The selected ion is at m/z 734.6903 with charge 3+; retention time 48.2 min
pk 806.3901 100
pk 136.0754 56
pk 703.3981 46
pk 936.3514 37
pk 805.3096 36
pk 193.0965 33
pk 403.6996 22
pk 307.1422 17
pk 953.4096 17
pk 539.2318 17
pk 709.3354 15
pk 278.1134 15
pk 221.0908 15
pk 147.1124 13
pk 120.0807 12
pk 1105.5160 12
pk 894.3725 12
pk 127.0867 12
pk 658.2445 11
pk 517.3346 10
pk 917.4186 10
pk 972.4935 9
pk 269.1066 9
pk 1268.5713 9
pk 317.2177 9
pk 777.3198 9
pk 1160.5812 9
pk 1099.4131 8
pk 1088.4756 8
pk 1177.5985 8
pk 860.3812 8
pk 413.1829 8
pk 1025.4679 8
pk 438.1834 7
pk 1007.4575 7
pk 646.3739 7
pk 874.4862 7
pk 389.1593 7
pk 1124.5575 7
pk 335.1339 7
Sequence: GYGYGQGAGTLSTDK[Carbamyl]GESLGIK - possible, 40%
Neutral mass: 2201.049 Da
Annotation: {"136.0754": "Imm-Y", "147.1124": "y_1", "193.0965": "a_2", "221.0908": "b_2", "278.1134": "b_3", "317.2177": "y_3", "517.3346": "y_5", "646.3739": "y_6", "703.3981": "y_7", "874.4862": "y_8", "894.3725": "b_10-H2O", "972.4935": "y_9-NH3", "1007.4575": "b_11-H2O", "1025.4679": "b_11", "1160.5812": "y_11-NH3", "1177.5985": "y_11"}

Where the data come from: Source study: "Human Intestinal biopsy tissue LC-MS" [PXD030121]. The origin of the sample is Homo sapiens. The enzyme used for digestion was trypsin. Fragment spectra were generated by HCD and measured on Orbitrap Exploris 480.